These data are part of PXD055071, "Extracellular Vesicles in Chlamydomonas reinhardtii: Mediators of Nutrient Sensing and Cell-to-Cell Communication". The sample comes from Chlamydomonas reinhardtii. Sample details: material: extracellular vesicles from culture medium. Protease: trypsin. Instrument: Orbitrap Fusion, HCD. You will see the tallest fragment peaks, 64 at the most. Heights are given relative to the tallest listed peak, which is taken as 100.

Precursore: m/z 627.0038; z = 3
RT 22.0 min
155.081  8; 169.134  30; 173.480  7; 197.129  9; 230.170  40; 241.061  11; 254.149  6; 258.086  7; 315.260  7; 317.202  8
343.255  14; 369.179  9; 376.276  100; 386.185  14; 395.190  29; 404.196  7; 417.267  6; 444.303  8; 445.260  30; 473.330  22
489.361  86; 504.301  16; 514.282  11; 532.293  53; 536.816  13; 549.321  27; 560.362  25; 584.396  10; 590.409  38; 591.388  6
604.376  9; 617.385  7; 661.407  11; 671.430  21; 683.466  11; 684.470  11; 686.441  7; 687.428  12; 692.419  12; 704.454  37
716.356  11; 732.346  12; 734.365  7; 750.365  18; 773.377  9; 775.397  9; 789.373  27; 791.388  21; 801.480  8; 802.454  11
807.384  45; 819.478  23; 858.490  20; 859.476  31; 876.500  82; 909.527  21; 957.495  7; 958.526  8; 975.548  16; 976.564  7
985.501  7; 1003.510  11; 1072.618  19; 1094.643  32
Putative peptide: (+229.16)-SQSW(+31.99)GPVGDNTLK(+229.16), probability 0.90
Precursor mass error: +0.4 ppm | Bond coverage: 11 of 12 | Observed mass: 1877.990 Da
Interpreted peaks: y1 at 376.276, y2 at 489.361, y3 at 590.409, y4 at 704.454, y5 at 819.478, y6 at 876.500, y8 at 1072.618, y8++ at 536.816, b1 at 317.202, b2 at 445.260, b3 at 532.293, b4 at 750.365, b5 at 807.384, b7 at 1003.510, y4-H2O at 686.441, y4-NH3 at 687.428, y5-NH3 at 802.454, y6-H2O at 858.490, y6-NH3 at 859.476, b3-H2O at 514.282, b4-H2O at 732.346, b5-H2O at 789.373, b7-H2O at 985.501, a2 at 417.267, a3 at 504.301, int GP at 155.081, int PV-CO at 169.134, int PV at 197.129, int GPV at 254.149, int PVGD at 369.179, tag ion at 230.170